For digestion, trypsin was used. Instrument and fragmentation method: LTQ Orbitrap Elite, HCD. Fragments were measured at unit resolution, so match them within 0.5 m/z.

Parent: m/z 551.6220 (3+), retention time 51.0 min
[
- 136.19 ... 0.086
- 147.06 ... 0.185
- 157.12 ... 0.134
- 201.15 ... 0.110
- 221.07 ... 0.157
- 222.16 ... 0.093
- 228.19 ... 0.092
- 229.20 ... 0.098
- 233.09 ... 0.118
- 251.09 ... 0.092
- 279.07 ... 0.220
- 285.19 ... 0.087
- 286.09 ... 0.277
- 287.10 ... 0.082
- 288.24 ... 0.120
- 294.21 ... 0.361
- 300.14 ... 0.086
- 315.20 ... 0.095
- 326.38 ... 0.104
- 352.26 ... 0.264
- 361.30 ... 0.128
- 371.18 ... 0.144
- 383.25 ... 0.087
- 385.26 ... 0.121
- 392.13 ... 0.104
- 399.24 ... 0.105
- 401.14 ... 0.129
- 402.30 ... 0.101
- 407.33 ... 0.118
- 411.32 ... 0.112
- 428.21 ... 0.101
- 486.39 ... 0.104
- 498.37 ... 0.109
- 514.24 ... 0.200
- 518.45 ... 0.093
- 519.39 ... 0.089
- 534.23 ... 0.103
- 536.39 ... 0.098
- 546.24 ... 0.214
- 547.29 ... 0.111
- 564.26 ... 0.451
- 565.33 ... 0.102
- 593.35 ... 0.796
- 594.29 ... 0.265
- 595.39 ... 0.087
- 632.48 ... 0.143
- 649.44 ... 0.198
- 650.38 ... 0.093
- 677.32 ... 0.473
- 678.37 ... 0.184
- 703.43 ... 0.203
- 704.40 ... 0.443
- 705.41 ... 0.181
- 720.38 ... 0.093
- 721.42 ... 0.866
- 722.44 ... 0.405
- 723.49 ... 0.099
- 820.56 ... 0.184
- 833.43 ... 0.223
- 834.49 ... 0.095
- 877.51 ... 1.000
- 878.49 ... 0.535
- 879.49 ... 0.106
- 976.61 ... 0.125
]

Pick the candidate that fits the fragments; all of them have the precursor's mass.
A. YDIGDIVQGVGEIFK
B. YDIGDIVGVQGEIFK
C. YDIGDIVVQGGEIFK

Choice B (YDIGDIVGVQGEIFK).

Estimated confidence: near certain
Assignments: 147.06 is y1, 251.09 is a2, 279.07 is b2, 294.21 is y2, 361.30 is y6²⁺, 392.13 is b3, 407.33 is y3, 536.39 is y4, 546.24 is b5-H2O, 564.26 is b5, 565.33 is b5 isotope, 593.35 is y5, 594.29 is y5 isotope, 677.32 is b6, 678.37 is b6 isotope, 703.43 is y6-H2O, 704.40 is y6-NH3, 705.41 is y6-NH3 isotope, 721.42 is y6, 722.44 is y6 isotope, 820.56 is y7, 833.43 is b8, 834.49 is b8 isotope, 877.51 is y8, 878.49 is y8 isotope, 976.61 is y9